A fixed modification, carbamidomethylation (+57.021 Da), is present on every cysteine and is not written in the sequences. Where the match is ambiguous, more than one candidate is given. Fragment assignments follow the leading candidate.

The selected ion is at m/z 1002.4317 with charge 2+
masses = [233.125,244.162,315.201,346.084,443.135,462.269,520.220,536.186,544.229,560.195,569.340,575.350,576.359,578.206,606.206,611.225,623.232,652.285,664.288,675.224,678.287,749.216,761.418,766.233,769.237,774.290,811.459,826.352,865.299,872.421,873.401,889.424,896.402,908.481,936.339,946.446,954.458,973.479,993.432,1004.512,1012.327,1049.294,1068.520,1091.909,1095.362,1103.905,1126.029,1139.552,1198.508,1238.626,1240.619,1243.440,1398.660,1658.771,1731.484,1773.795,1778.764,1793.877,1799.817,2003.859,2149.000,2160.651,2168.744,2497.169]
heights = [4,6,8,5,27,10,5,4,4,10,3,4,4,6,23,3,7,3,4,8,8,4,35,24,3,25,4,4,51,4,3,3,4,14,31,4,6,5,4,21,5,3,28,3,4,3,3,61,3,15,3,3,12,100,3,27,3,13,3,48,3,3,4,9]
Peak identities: y2 +PK at 244.162, y3 +A at 315.201, y4 +F at 462.269, y5 +L at 575.350, y7 +GE at 761.418, y8 +F at 908.481, y9 +C at 1068.520, y10 +A at 1139.552, y11 +V at 1238.626, y12 +C at 1398.660, y14 +PY at 1658.771, y15 +D at 1773.795, b3 +DDD at 346.084, b4 +P at 443.135, b5 +Y at 606.206, b6 +C at 766.233, b7 +V at 865.299, b8 +A at 936.339, b10 +CF at 1243.440, a5 at 578.206, precursor-H2O^2 at 993.432, precursor at 2003.859, internal PYCV at 520.220
ID: DDDPYCVACFGELFAPK
Conf.: high
Modified residues: only the fixed ones
Chemical formula: C89H126N20O29S2
Calculated monoisotopic mass: 2002.8441 Da
Mass error: +2.4 ppm
Intensity explained: 71%
Bonds covered: 13 of 16
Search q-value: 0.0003
Source protein: Four and a half LIM domains protein 3 (Fhl3, Q9R059)
Protein positions: 204-220
Organism: Mus musculus

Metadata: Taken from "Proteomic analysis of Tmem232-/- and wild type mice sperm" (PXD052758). Derived from Mus musculus. The sample: material: sperm from caudal epididymis; time: 8 weeks old; multiplexed genotypes: Tmem232 knockout and wild type. Digestion protease: trypsin. The measurements were made on timsTOF Pro. Fragments with a clear isotope pattern were recalculated as singly charged ions.